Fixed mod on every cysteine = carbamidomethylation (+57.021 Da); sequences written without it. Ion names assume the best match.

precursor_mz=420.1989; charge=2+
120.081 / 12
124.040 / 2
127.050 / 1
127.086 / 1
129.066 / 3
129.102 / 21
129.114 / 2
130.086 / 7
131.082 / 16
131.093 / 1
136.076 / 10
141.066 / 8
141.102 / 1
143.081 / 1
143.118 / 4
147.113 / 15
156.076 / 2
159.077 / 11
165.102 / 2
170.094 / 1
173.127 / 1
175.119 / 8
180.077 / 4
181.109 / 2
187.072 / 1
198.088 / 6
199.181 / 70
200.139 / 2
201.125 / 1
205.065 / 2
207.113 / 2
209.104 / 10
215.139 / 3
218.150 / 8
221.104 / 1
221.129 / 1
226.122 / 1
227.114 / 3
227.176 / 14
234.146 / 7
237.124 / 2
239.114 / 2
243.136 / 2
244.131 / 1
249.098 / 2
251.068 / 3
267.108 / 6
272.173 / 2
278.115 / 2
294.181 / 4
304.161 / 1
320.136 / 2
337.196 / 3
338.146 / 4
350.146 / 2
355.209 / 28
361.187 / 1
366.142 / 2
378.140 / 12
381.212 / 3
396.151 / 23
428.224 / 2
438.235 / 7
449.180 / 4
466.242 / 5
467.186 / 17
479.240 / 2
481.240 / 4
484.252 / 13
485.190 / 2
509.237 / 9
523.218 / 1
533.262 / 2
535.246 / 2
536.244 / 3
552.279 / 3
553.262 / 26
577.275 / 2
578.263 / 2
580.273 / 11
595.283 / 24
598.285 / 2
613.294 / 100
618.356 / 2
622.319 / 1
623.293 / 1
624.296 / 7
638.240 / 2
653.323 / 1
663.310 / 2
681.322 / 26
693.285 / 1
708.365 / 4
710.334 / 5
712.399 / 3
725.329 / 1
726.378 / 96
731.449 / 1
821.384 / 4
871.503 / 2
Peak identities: 129.10 (y1-H2O), 130.09 (y1-NH3), 147.11 (y1), 320.14 (internal EAH-H2O), 337.20 (y3-H2O), 338.15 (internal EAH), 355.21 (y3), 466.24 (y4-H2O), 467.19 (internal EEAH), 484.25 (y4), 485.19 (b4), 595.28 (y5-H2O), 613.29 (y5), 693.29 (b6)
Best candidate: EPEEAHK
Est. probability: 85%
Next best: EPEEHAK (5%)
PTMs: none
Theoretical neutral mass: 838.3821 Da
Mass error: +1.4 ppm
Intensity explained: 31%
Bond coverage: 4 of 6
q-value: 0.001
Taxon: Homo sapiens
Observed mass: 838.383 Da
Residues the ladder does not order: E1-P2, A5-H6

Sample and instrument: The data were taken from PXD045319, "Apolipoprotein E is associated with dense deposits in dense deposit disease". The sample analysed here came from Homo sapiens. The sample: material: laser-microdissected glomeruli (FFPE kidney biopsy). Proteins were subjected to digestion with trypsin.